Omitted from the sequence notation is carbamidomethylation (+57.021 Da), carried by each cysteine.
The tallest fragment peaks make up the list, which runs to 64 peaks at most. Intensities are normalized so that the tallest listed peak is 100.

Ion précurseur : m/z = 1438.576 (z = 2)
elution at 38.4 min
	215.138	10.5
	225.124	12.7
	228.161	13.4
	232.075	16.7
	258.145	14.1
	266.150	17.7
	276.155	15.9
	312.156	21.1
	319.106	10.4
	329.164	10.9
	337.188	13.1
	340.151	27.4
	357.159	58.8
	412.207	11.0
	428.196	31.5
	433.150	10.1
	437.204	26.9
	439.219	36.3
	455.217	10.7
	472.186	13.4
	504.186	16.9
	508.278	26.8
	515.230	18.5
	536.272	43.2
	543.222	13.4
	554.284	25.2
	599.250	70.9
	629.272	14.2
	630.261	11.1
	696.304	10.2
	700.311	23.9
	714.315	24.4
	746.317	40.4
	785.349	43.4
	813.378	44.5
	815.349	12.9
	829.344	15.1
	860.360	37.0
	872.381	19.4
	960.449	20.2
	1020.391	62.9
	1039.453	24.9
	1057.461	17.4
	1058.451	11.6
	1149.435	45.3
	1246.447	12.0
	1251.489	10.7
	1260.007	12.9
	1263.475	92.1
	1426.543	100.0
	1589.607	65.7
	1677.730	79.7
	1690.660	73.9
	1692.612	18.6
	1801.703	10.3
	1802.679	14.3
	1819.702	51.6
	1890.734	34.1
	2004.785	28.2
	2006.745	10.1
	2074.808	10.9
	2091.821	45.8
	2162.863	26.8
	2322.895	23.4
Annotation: a2 215.14; b2-H2O 225.12; internal CA 232.08; y2-H2O 258.15; y2 276.16; internal DPV 312.16; internal CAS 319.11; b3-H2O 340.15; internal PVC 357.16; internal PVCA 428.20; internal CASN 433.15; b4-H2O 437.20; y3 439.22; b4 455.22; internal DPVC 472.19; internal PVCAS 515.23; b5-H2O 536.27; b5 554.28; y4 599.25; internal PVCASN 629.27; b6-H2O 696.30; b6 714.32; y5 746.32; b7 785.35; y6 860.36; b8 872.38; y7 1020.39; b10-H2O 1039.45; b10 1057.46; y8 1149.44; y9-NH3 1246.45; y20-NH3^2 1251.49; y20^2 1260.01; y9 1263.48; y10 1426.54; y11 1589.61; y12 1690.66; y13-H2O 1801.70; y13-NH3 1802.68; y13 1819.70; y14 1890.73; y15 2004.79; y16-NH3 2074.81; y16 2091.82; y17 2162.86; y18 2322.90
Potential peptides:
1) ELDPVCASNAETYYNECNFCYEK (0.99)
Mods: only the fixed ones
Molecular formula: C122H174N30O45S3
Share of listed intensity explained: 79%
Bonds covered: 19 of 22
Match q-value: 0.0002
Taxon: Equus caballus
Observed mass: 2875.137 Da
Order not fixed by the main ion series: E1-D3, E22-K23

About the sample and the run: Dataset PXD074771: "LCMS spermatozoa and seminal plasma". organism=Equus caballus. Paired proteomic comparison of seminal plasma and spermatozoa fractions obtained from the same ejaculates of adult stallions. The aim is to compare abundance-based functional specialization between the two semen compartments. Recorded for this sample: material: seminal plasma. Protease: trypsin. Which instrument and fragmentation? Q Exactive HF and HCD.